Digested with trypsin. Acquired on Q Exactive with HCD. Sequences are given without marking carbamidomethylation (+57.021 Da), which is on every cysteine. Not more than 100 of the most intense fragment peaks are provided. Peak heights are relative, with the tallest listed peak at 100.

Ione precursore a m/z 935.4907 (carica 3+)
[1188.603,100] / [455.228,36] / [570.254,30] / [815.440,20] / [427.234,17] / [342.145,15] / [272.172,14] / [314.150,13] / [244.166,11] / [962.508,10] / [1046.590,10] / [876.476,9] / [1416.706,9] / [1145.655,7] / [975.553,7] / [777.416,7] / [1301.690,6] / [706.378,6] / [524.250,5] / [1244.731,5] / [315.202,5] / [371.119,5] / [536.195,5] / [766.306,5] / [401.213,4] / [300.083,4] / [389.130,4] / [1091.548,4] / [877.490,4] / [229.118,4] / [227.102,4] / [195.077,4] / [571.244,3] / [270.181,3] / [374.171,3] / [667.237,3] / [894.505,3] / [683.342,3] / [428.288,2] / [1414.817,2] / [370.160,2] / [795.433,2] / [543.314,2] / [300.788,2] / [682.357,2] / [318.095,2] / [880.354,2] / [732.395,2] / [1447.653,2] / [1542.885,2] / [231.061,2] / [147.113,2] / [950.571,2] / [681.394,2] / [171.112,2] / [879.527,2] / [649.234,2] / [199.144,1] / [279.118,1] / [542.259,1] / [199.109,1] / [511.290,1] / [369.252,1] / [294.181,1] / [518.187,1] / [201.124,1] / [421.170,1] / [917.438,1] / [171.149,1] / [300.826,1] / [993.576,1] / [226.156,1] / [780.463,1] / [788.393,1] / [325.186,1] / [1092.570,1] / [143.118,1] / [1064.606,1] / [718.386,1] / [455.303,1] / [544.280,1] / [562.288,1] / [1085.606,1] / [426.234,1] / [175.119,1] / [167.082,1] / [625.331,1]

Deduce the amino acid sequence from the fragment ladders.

Precursor m/z 935.4907 at 3+ works out to 2803.450 Da neutral mass.

Reading from the C-terminal end, the y series starts at water plus a proton (19.018):
y1 147.113: +128.095 = K
y2 244.166: +97.053 = P
y3 315.202: +71.036 = A
y4 428.288: +113.086 = L/I
y5 543.314: +115.026 = D
y6 706.378: +163.064 = Y
y7 777.416: +71.038 = A
y8 876.476: +99.060 = V
y9 975.553: +99.077 = V
y10 1046.590: +71.037 = A
y11 1145.655: +99.065 = V
y12 1244.731: +99.076 = V
y14 1414.817: +170.086 = a gap consistent with A + V, or G + L/I
y15 1542.885: +128.068 = Q
Gap between the last y ion and the whole peptide (MH+): 1261.57 = an unresolved gap

b ladder as read from the N-terminus, with a proton (1.007) as the base:
b2 231.061: +230.054 = a mass that would fit D + D
b3 318.095: +87.034 = S
b4 389.130: +71.035 = A
b5 536.195: +147.065 = F
b6 667.237: +131.042 = M
b7 766.306: +99.069 = V
b8 880.354: +114.048 = N
b? 1447.653: +567.299 = an unresolved gap

Between the cleavages of b 880.354 and y 1542.885, by the precursor mass: 382.23 = an unresolved gap
Between the cleavages of b 1447.653 and y 1414.817, by the precursor mass: 57.01 = G
Between the cleavages of b 1447.653 and y 1244.731, by the precursor mass: 113.08 = L/I

What the steps support is [230.054 Da]SAFMVN[382.23 Da]QGLVVAVVAYDLAPK; they leave the rest open. Each L may be isoleucine.

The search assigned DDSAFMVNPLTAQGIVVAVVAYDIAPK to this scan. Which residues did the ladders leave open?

230.054 = DD (calculated 230.054)
382.23 = PLTA (calculated 382.222)
The peptide's calculated mass is 2803.447 Da.

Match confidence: very strong
Assigned peaks:
y1: 147.11
y2: 244.17
y3: 315.20
y4: 428.29
y5: 543.31
y6: 706.38
y7: 777.42
y8: 876.48
y9: 975.55
y10: 1046.59
y11: 1145.66
y12: 1244.73
y14: 1414.82
y15: 1542.89
b2: 231.06
b3: 318.10
b4: 389.13
b5: 536.20
b6: 667.24
b7: 766.31
b8: 880.35
b14: 1447.65
y2-18: 226.16
b3-18: 300.08
b4-18: 371.12
b5-18: 518.19
b6-18: 649.23
int. GIV: 270.18
int. NPL: 325.19
int. GIVV: 369.25
int. DSAF: 421.17
int. NPLT: 426.23
int. PLTAQ: 511.29